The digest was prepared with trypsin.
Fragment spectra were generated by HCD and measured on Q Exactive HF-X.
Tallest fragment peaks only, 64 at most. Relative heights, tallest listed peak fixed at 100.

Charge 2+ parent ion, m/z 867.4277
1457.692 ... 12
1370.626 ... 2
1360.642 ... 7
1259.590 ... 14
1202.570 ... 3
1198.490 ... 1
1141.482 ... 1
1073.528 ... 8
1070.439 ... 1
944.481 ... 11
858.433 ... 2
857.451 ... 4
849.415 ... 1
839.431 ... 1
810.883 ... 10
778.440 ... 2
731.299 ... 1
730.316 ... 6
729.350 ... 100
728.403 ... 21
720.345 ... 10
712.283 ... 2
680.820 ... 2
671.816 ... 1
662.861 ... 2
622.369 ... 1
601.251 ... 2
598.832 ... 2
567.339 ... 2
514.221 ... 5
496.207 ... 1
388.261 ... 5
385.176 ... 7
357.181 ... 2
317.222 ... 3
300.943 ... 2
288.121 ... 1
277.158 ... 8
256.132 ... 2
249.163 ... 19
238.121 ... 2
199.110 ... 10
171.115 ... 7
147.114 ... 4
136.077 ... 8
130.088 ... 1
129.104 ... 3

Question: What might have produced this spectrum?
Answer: IYPTGEESEPNEAGLK
Conf.: confident

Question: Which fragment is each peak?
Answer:
129.104	y1-H2O
130.088	y1-NH3
136.077	immonium Y
147.114	y1
171.115	internal-GL
199.110	internal-PT
238.121	internal-PTG-H2O
249.163	a2
256.132	internal-PTG
277.158	b2
288.121	internal-TGE
317.222	y3
385.176	internal-PTGE
388.261	y4
514.221	internal-PTGEE
601.251	internal-PTGEES
671.816	y13-H2O(2+)
680.820	y13(2+)
720.345	y14-H2O(2+)
728.403	y7
729.350	y14(2+)
810.883	y15(2+)
839.431	y8-H2O
857.451	y8
944.481	y9
1073.528	y10
1202.570	y11
1259.590	y12
1360.642	y13
1457.692	y14

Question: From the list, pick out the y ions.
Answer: y1, y3, y4, y7, y8, y9, y10, y11, y12, y13, y14 and y15.

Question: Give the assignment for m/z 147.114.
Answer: m/z: 147.114 | Ion: y1 | Description: the last residue (K), charge 1+